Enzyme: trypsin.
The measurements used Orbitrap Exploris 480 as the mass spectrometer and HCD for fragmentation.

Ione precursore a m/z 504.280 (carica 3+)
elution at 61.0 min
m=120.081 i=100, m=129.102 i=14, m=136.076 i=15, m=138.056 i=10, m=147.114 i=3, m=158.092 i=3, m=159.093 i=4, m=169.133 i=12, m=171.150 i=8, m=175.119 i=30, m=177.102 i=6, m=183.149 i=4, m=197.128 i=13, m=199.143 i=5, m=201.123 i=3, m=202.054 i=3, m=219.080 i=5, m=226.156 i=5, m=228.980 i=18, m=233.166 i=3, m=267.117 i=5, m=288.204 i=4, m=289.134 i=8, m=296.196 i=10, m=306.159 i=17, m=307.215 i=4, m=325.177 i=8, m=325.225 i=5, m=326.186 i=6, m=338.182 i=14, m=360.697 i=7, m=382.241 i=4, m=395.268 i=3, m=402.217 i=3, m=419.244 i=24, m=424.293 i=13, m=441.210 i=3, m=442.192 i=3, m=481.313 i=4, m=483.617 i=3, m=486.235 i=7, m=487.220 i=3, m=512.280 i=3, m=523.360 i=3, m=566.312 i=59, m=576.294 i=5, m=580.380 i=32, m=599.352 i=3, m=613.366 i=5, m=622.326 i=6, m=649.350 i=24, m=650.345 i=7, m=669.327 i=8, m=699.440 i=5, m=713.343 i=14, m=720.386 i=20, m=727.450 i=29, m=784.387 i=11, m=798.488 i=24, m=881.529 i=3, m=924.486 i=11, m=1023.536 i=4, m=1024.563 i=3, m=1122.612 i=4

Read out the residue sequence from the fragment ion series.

Precursor m/z = 504.280, charge = 3+, neutral mass = 1509.818 Da.

y ladder from the C-terminus, baseline water + proton = 19.018:
y1 175.119: +156.101 = R
y2 306.159: +131.040 = M
y3 419.244: +113.085 = L/I
y4 566.312: +147.068 = F
y5 713.343: +147.031 = M(+15.99)
y6 784.387: +71.044 = A
The gap from the last y ion to the whole peptide (MH+) is 726.44, which corresponds to residues left unassigned

The b ions, taken from the N-terminus, build up from a proton (1.007):
b2 226.156: +225.149 = a gap (could be K + P, in either order)
b3 325.225: +99.069 = V
b4 424.293: +99.068 = V
b5 523.360: +99.067 = V
b6 580.380: +57.020 = G
b7 727.450: +147.070 = F
b8 798.488: +71.038 = A

That gives (225.149 Da)VVVGFAM[Oxidation]FLMR; these steps do not settle the rest. L stands for leucine or isoleucine, which have the same mass.

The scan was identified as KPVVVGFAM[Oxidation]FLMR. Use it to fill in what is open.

Gap 225.149 -> KP (225.148)
Its calculated mass is 1509.820 Da, and the precursor gives 1509.818.

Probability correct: 99%
Fragment assignments: [(175.12, "y1"), (306.16, "y2"), (419.24, "y3"), (566.31, "y4"), (713.34, "y5"), (784.39, "y6"), (226.16, "b2"), (325.23, "b3"), (424.29, "b4"), (523.36, "b5"), (580.38, "b6"), (727.45, "b7"), (798.49, "b8"), (158.09, "y1-NH3"), (289.13, "y2-NH3"), (402.22, "y3-NH3"), (649.35, "y5-CH4SO"), (720.39, "y6-CH4SO"), (486.24, "y8-NH3++"), (1122.61, "y10-CH4SO"), (307.22, "b3-H2O"), (881.53, "b9-CH4SO"), (169.13, "internal PV-CO"), (171.15, "internal VV-CO"), (197.13, "internal PV"), (199.14, "internal VV"), (219.08, "internal AM[Oxidation]"), (296.20, "internal PVV"), (395.27, "internal PVVV"), (599.35, "internal PVVVGF"), (120.08, "imm. F")]